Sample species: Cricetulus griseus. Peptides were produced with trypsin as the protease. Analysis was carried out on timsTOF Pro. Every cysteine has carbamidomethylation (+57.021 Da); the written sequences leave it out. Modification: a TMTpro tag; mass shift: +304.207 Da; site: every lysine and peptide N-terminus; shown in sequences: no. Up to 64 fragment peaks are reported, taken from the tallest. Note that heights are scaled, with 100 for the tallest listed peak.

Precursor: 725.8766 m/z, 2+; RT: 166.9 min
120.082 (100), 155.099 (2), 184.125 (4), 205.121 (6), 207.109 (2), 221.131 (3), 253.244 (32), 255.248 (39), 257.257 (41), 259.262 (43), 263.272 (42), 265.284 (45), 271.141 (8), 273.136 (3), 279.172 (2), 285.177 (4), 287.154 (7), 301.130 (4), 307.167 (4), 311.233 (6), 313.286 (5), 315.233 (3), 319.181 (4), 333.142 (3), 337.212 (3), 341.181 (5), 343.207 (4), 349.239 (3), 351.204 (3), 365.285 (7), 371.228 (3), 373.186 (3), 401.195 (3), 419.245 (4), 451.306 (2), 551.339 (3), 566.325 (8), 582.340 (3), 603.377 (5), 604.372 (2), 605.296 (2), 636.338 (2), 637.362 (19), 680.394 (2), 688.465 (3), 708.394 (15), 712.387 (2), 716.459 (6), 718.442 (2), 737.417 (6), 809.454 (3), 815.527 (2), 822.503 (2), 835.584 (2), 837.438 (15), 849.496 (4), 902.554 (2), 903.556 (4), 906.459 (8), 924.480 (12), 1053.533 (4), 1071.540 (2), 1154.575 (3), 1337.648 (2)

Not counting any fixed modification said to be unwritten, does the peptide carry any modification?
No, there is none to report.

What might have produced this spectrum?
NFAAESFTFL (confidence 99%)

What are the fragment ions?
* 120.082 = Imm-F
* 637.362 = b3
* 708.394 = b4
* 837.438 = b5
* 924.480 = b6
* 906.459 = b6-H2O
* 566.325 = b2
* 1053.533 = b7-H2O
* 1154.575 = b8-H2O
* 279.172 = y2
* 1071.540 = b7

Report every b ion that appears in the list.
b2, b3, b4, b5, b6 and b7.

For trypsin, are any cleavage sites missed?
Missed sites: 0.

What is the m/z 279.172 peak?
Peak at m/z 279.172, assigned y2: the last 2 residues (FL), charge 1+.